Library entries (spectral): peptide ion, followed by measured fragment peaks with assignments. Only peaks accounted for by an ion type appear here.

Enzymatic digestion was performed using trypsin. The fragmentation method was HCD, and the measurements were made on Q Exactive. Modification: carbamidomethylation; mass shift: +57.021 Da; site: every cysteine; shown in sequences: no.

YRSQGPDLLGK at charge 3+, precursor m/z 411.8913
86.097	100	imm. L/I
101.071	7	imm. Q
112.088	5	imm. R-17
127.087	14	internal-GP-28
129.103	56	y1-18
130.087	22	y1-17
136.076	69	imm. Y
147.113	33	y1
155.082	7	internal-GP
186.124	21	y2-18
187.109	8	y2-17
201.124	8	internal-DL-28
204.135	93	y2
213.088	29	internal-PD
216.099	7	internal-SQ
229.119	12	internal-DL
270.109	14	internal-GPD
288.134	12	b5-17(2+)
303.146	23	b2-17
317.219	61	y3
320.173	16	b2
321.696	39	y6(2+)
326.172	22	internal-PDL
372.202	5	internal-RSQ
383.194	7	internal-GPDL
407.205	15	b3
430.304	33	y4
439.257	6	internal-PDLL
507.268	10	a4
527.321	7	y5-18
535.265	23	b4
535.805	6	y10(2+)
545.331	57	y5
564.291	29	a5
575.259	41	b5-17
592.285	64	b5
642.384	24	y6
699.406	14	y7
787.340	13	b7-17
804.364	19	b7
Probability: 99%

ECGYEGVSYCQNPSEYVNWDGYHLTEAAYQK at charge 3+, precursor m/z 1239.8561
258.145	27	y2-17
272.070	42	b2-18
275.172	20	y2
289.097	24	internal-CQ
290.081	26	b2
293.115	22	internal-YE
329.092	100	b3-18
347.103	25	b3
350.135	36	internal-GYE
403.141	20	internal-CQN
438.237	35	y3
477.198	17	internal-PSEY
482.171	28	a4
492.154	62	b4-18
509.274	35	y4
510.166	28	b4
580.309	44	y5
621.201	19	b5-18
678.224	37	b6-18
709.357	18	y6
777.292	19	b7-18
791.375	18	y13(2+)
795.293	27	b7
810.405	56	y7
897.925	17	y15(2+)
923.483	34	y8
970.440	42	y16-18(2+)
1060.542	45	y9
1136.021	50	y19(2+)
1136.525	81	y19(2+) isotope
1280.630	71	y11
1395.658	34	y12
1462.139	26	y24(2+)
1462.652	56	y24(2+) isotope
1581.745	28	y13
1695.797	51	y14
1794.849	17	y15
1795.854	26	y15 isotope
2271.058	23	y19
Probability: 99%

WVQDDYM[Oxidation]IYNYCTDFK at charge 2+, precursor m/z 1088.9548
159.093	26	imm. W
258.161	99	a2
286.156	37	b2
294.183	45	y2
359.123	30	internal-QDD
409.214	17	y3
414.215	20	b3
510.262	37	y4
670.289	42	y5
833.349	55	y6
947.398	76	y7
1110.461	100	y8
1223.542	58	y9
1306.582	27	y10-64
1370.600	23	y10
1469.640	13	y11-64
1648.680	19	y12
Probability: 99%

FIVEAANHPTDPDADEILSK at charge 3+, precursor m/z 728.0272
173.130	3	internal-LS-28
201.123	9	internal-LS
216.135	5	y2-18
229.119	9	internal-VE
233.165	100	a2
234.144	17	y2
261.160	44	b2
347.229	15	y3
360.228	4	b3
394.184	7	internal-AANH
399.150	6	internal-DPDA
460.311	6	y4
589.355	8	y5
719.341	9	y13(2+)
775.417	7	y7
847.406	13	y16(2+)
903.419	8	y17-17(2+)
952.957	7	y18-17(2+)
961.463	27	y18(2+)
987.507	26	y9
1300.626	27	y12
Probability: 99%

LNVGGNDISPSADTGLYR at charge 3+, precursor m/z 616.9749
136.076	11	imm. Y
157.097	22	internal-VG
167.082	7	internal-SP-18
175.119	12	y1
183.113	13	internal-IS-18
185.092	19	internal-SP
200.139	9	a2
201.123	17	internal-IS
211.108	10	b2-17
214.118	7	internal-NV
228.134	57	b2
229.118	8	internal-DI
327.202	14	b3
338.184	7	y2
344.119	14	internal-GGND
371.157	13	internal-PSAD
481.242	9	y9-18(2+)
490.245	39	y9(2+)
508.287	25	y4
609.338	67	y5
653.292	13	b7-17
670.315	34	b7
724.364	42	y6
766.375	8	b8-17
777.392	7	y7-18
783.399	6	b8
795.402	39	y7
853.407	7	b9-17
882.431	72	y8
961.465	21	y9-18
979.484	100	y9
1048.509	9	y10-18
1066.515	39	y10
Probability: 99%